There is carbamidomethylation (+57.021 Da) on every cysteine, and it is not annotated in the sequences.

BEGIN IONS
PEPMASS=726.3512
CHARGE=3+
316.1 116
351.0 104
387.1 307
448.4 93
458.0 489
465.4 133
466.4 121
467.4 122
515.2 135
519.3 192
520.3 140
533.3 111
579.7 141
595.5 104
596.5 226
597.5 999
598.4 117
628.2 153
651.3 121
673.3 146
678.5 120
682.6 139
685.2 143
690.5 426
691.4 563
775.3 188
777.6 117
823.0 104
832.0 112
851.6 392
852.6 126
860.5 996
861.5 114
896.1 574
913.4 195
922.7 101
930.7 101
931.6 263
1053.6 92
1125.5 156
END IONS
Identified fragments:
* 465.4 = y4
* 651.3 = y6 +DA
* 682.6 = y14²⁺
* 775.3 = y16²⁺ +DA
* 832.0 = y17²⁺ +L
* 860.5 = y18²⁺ +G
* 896.1 = y19²⁺ +A
* 931.6 = y20²⁺ +A
* 316.1 = b3 +(fo)-TAD
* 387.1 = b4 +A
* 458.0 = b5 +A
* 515.2 = b6 +G
* 628.2 = b7 +L
* 913.4 = b10 +DAV
* 1125.5 = b12 +VL
* 930.7 = b20²⁺
* 823.0 = y17-H2O²⁺ or y8
Best candidate: (fo)-TADAAGLDAVVLGDGTADAFNGK
Reliability: fairly high
Modified residues: formylation on the N-terminus
Chemical formula: C92H145N25O36
Theoretical neutral mass: 2176.0284 Da
Matched intensity: 47%
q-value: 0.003
Protein match: 23S rRNA (guanosine(2553)-2'-O)-methyltransferase RlmP (rlmP, P94538)
Position in protein: 124-146
Precursor neutral mass: 2176.032 Da
Stretches of unproven order: T1-D3, D8-A9, V11-L12, G13-A17, D18-A19, N21-K23

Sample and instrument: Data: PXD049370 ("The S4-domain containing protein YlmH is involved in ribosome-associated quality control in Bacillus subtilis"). The specimen is from Bacillus subtilis subsp. subtilis str. 168. Digestion of the proteins employed trypsin. Spectra from Q Exactive Plus. MS2 resolution: low (0.5 m/z tolerance).